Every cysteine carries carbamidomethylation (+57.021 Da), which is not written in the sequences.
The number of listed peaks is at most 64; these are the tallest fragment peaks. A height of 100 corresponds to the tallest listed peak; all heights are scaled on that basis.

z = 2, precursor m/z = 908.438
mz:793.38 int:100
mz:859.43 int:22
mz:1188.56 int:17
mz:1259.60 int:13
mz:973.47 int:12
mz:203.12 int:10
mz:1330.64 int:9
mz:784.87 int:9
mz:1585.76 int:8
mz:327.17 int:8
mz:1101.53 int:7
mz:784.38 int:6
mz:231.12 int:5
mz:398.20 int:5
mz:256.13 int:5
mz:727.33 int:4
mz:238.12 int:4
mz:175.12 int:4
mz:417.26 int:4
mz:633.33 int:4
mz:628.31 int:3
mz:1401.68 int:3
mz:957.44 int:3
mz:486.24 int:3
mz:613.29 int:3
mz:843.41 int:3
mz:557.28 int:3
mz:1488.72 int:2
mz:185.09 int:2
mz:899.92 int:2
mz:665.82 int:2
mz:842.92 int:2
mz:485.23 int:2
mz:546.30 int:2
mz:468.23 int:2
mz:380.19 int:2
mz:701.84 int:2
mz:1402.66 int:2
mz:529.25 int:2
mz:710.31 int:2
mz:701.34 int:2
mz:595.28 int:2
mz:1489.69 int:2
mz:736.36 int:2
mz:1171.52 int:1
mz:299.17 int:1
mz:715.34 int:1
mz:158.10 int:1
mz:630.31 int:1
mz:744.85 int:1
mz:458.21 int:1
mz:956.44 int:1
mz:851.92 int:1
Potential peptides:
- MVPSAAASQNPESEKRN (99%)
Chemical formula: C73H122N24O28S
Calculated monoisotopic mass: 1814.8581 Da
Share of listed intensity explained: 91%
Cleavages seen: 13 of 16
Source protein: Serine protease FAM111A (FAM111A, Q96PZ2)
Protein positions: 272-288
Species: Homo sapiens
Measured neutral mass: 1814.861 Da
Peak annotations: 185.09 int. PS, 203.12 a2, 231.12 b2, 238.12 int. PSA-18, 256.13 int. PSA, 327.17 int. PSAA, 398.20 int. PSAAA, 417.26 y3, 468.23 b5-18, 485.23 int. PSAAAS, 486.24 b5, 546.30 y4, 557.28 b6, 628.31 b7, 630.31 y11(2+), 633.33 y5, 665.82 y12(2+), 701.34 y13(2+), 701.84 y13(2+) isotope, 715.34 b8, 744.85 y14(2+), 784.38 y15-18(2+), 784.87 y15-17(2+), 793.38 y15(2+), 842.92 y16(2+), 843.41 b9, 859.43 y7, 899.92 prec-17(2+), 956.44 y8-17, 957.44 b10, 973.47 y8, 1101.53 y9, 1171.52 y10-17, 1188.56 y10, 1259.60 y11, 1330.64 y12, 1401.68 y13, 1488.72 y14, 1585.76 y15

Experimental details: Organism(s): Homo sapiens. Experimental condition: extract: K-GG peptide immunoprecipitation; dose: 15 mg protein input. The experiment used HCD for fragmentation.